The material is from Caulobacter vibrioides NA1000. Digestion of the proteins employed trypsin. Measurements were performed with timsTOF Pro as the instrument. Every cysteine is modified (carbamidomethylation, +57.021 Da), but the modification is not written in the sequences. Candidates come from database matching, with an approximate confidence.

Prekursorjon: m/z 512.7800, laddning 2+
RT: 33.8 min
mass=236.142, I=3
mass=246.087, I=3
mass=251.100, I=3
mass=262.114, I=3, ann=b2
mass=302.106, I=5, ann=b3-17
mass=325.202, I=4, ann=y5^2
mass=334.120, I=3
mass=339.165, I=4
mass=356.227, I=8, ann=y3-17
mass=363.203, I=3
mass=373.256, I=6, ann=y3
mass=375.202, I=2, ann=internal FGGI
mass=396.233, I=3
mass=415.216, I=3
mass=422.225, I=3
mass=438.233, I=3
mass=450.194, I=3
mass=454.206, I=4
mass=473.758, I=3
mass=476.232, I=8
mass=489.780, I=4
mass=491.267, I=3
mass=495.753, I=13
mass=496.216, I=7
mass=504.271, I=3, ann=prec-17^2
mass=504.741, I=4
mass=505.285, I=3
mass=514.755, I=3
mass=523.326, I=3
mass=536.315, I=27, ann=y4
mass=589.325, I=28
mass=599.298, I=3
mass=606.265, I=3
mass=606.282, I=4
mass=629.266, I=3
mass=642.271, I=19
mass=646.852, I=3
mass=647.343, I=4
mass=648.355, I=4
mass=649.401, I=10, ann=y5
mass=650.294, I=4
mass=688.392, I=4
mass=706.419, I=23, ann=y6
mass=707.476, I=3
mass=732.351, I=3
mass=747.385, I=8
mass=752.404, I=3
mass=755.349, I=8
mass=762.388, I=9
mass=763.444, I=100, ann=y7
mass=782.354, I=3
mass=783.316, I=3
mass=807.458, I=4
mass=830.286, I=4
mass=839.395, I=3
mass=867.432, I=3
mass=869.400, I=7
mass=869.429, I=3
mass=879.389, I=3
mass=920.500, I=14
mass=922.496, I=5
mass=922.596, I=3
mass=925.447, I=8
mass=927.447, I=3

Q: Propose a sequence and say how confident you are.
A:
1. NFGGIYVVR, probability 99%

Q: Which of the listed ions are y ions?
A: y3, y4, y5, y6 and y7.

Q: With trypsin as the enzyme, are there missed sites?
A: None present.